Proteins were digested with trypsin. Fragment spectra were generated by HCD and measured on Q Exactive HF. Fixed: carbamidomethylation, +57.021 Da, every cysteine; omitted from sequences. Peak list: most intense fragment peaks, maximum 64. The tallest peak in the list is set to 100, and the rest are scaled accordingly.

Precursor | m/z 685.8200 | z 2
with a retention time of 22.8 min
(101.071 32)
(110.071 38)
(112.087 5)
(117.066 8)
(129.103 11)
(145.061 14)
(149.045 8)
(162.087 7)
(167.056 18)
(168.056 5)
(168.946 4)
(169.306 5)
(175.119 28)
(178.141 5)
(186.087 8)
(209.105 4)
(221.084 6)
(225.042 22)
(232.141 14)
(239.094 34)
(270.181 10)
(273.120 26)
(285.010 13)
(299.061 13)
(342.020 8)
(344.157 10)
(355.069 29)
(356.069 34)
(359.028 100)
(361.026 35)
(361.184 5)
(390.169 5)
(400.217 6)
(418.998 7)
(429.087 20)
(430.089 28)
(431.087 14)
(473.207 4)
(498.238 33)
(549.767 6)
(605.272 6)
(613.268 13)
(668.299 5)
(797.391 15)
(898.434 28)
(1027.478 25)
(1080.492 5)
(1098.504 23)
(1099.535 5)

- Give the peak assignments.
  101.071 -> Q immonium | 110.071 -> H immonium | 112.087 -> R-NH3 immonium | 117.066 -> a(2) | 145.061 -> b(2) | 175.119 -> y(1) | 232.141 -> y(2) | 273.120 -> b(3) | 344.157 -> b(4) | 361.184 -> y(3) | 473.207 -> b(5) | 498.238 -> y(4) | 549.767 -> y(10)++ | 605.272 -> y(11)-NH3++ | 613.268 -> y(5) | 797.391 -> y(7) | 898.434 -> y(8) | 1027.478 -> y(9) | 1080.492 -> y(10)-H2O | 1098.504 -> y(10)

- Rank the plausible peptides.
  #1 SGQAETLADHEGR (prob. 99%)